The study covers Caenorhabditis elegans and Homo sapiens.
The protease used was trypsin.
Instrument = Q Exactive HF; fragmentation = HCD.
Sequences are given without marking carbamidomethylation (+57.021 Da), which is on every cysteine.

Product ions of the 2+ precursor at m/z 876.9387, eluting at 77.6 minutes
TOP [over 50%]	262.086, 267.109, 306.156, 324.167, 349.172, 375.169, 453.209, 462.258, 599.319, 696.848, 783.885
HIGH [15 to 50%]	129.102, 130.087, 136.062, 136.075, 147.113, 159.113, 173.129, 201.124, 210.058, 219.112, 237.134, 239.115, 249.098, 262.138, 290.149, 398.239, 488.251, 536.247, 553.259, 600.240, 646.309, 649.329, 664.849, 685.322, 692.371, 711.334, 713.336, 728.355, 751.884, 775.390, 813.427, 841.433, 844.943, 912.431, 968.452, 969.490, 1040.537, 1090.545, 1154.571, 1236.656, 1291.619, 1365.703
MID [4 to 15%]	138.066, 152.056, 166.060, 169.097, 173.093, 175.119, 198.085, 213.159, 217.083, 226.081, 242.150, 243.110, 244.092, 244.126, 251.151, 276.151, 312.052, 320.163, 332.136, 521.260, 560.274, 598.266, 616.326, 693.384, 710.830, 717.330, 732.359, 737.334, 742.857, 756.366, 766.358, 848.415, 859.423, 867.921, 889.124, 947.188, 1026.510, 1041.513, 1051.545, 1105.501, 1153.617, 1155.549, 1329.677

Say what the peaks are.
129.102: y1-H2O | 130.087: y1-NH3 | 147.113: y1 | 159.113: a2 | 169.097: b2-H2O | 244.126: y2-H2O | 262.138: y2 | 306.156: b3-H2O | 324.167: b3 | 349.172: y3 | 453.209: b4 | 462.258: y4 | 536.247: b5-CH4SO | 599.319: y5 | 600.240: b5 | 646.309: b11²⁺ | 649.329: b6-CH4SO | 711.334: y6-NH3 | 713.336: b6 | 728.355: y6 | 751.884: y13-CH4SO²⁺ | 766.358: b7-H2O | 783.885: y13²⁺ | 841.433: y7 | 867.921: precursor-H2O²⁺ | 912.431: b8 | 969.490: y8 | 1040.537: y9 | 1153.617: y10 | 1154.571: b10 | 1236.656: y11-CH4SO | 1291.619: b11 | 1365.703: y12-CH4SO

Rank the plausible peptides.
SVHEM[+15.9949]LAQLEHISDK - 0.99